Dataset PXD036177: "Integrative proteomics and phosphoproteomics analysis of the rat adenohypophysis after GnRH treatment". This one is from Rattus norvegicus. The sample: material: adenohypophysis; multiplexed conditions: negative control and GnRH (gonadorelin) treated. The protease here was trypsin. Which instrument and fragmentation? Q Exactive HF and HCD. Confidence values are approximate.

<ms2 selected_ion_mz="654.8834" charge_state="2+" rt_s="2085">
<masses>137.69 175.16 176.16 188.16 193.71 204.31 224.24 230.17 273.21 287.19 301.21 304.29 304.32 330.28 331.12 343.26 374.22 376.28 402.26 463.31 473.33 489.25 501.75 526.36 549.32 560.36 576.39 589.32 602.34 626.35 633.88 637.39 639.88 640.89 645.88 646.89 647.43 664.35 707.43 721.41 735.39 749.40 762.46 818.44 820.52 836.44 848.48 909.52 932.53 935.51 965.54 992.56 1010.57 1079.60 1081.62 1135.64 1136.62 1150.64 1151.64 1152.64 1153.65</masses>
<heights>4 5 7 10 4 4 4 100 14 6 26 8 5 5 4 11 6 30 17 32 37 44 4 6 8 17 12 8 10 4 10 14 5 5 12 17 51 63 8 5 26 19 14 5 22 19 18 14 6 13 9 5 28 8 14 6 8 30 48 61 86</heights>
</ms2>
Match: (tmt)-GSDLFSPK(tmt), 99%
Modified residues: a TMT 6/10/11-plex tag on the N-terminus and a TMT 6/10/11-plex tag on K8
Monoisotopic mass: 1307.7491 Da
Error: +2.4 ppm
Share of listed intensity explained: 30%
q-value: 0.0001
Source protein: Vacuolar protein sorting-associated protein 45 (Vps45, O08700)
Residues: 436-443
Organism: Rattus norvegicus
Observed mass: 1307.752 Da
Assigned peaks:
376.28	y1
473.33	y2
560.36	y3
707.43	y4
820.52	y5
287.19	b1
374.22	b2
489.25	b3
602.34	b4
749.40	b5
836.44	b6
721.41	a5
645.88	parent-H2O^2
230.17	tag ion